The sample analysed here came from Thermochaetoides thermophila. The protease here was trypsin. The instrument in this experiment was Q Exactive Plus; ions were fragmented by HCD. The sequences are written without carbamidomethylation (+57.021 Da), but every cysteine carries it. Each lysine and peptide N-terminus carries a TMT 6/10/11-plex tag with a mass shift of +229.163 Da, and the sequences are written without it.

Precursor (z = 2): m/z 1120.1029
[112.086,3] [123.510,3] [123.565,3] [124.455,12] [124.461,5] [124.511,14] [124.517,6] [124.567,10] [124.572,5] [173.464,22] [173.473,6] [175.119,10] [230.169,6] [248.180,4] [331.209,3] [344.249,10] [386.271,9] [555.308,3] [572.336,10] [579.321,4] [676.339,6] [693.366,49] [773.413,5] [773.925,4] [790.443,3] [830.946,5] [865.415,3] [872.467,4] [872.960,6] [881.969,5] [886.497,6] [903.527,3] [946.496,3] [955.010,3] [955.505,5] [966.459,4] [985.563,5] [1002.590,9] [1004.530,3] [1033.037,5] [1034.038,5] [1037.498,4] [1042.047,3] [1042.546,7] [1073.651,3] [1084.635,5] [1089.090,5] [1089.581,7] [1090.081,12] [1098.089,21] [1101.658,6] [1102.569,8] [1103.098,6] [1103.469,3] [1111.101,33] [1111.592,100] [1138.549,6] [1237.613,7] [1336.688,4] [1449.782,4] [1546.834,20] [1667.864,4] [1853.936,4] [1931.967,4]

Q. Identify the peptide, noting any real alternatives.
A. RGEAFLVVTATGDNTFVGR, 0.99

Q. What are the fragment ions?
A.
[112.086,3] [immonium R-NH3] [123.510,3] [?] [123.565,3] [?] [124.455,12] [?] [124.461,5] [?] [124.511,14] [?] [124.517,6] [?] [124.567,10] [?] [124.572,5] [?] [173.464,22] [?] [173.473,6] [?] [175.119,10] [y1] [230.169,6] [intact tag] [248.180,4] [?] [331.209,3] [y3] [344.249,10] [?] [386.271,9] [b1] [555.308,3] [b3-NH3] [572.336,10] [b3] [579.321,4] [y5] [676.339,6] [y6-NH3] [693.366,49] [y6] [773.413,5] [b5-NH3] [773.925,4] [b13++] [790.443,3] [b5] [830.946,5] [b14++] [865.415,3] [y8] [872.467,4] [b15-H2O++] [872.960,6] [b15-NH3++] [881.969,5] [?] [886.497,6] [b6-NH3] [903.527,3] [b6] [946.496,3] [b16-NH3++] [955.010,3] [b16++] [955.505,5] [b16++ iso1] [966.459,4] [y9] [985.563,5] [b7-NH3] [1002.590,9] [b7] [1004.530,3] [b17++] [1033.037,5] [b18++] [1034.038,5] [?] [1037.498,4] [y10] [1042.047,3] [?] [1042.546,7] [?] [1073.651,3] [?] [1084.635,5] [b8-NH3] [1089.090,5] [?] [1089.581,7] [?] [1090.081,12] [?] [1098.089,21] [?] [1101.658,6] [b8] [1102.569,8] [?] [1103.098,6] [?] [1103.469,3] [?] [1111.101,33] [precursor-H2O++] [1111.592,100] [precursor-NH3++] [1138.549,6] [y11] [1237.613,7] [y12] [1336.688,4] [y13] [1449.782,4] [y14] [1546.834,20] [b13] [1667.864,4] [y16] [1853.936,4] [y18] [1931.967,4] [?]

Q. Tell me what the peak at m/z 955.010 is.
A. m/z 955.010 is labelled b16++, which refers to the first 16 residues (RGEAFLVVTATGDNTF), charge 2+.

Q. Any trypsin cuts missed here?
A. Yes: after R1 (1 in all).

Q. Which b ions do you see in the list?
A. b1, b3, b5, b6, b7, b8, b13, b14, b16, b17 and b18.